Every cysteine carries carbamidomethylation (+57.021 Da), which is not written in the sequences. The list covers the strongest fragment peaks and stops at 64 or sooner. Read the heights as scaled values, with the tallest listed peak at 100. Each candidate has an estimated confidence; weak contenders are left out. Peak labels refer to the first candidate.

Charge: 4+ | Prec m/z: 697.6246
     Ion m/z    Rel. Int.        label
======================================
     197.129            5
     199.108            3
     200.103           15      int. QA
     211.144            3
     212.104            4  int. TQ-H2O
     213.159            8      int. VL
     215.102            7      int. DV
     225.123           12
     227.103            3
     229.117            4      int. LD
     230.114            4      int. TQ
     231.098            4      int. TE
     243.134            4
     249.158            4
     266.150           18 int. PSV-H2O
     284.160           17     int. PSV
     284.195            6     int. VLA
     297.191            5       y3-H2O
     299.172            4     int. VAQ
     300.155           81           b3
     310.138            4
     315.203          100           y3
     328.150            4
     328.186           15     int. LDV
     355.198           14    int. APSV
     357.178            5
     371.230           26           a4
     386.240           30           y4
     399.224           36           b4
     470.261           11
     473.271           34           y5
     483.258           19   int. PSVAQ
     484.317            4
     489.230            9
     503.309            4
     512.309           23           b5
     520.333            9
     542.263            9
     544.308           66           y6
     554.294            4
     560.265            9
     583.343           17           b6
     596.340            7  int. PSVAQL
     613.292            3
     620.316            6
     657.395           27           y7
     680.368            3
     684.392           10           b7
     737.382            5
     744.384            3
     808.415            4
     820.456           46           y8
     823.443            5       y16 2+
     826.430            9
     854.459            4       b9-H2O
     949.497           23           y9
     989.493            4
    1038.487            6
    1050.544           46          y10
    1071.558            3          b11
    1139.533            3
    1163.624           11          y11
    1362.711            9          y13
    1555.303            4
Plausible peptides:
  ALDVLATSTQAAPSVAQLTEYLASAPAK (99%)
Monoisotopic mass: 2786.4702 Da
Precursor error: -0.3 ppm
Backbone bonds with an ion: 17 of 27
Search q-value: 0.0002
Residues whose order the peaks leave open: A1-D3, S8-A11, P13-V15, A16-Q17, P26-K28

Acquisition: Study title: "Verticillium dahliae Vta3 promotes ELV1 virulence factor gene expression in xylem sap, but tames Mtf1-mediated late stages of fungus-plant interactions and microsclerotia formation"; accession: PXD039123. The specimen is from Verticillium dahliae JR2. Proteins were cut into peptides with trypsin. These spectra were measured on Q Exactive HF. The software merged each recognised isotope cluster into one peak at charge 1.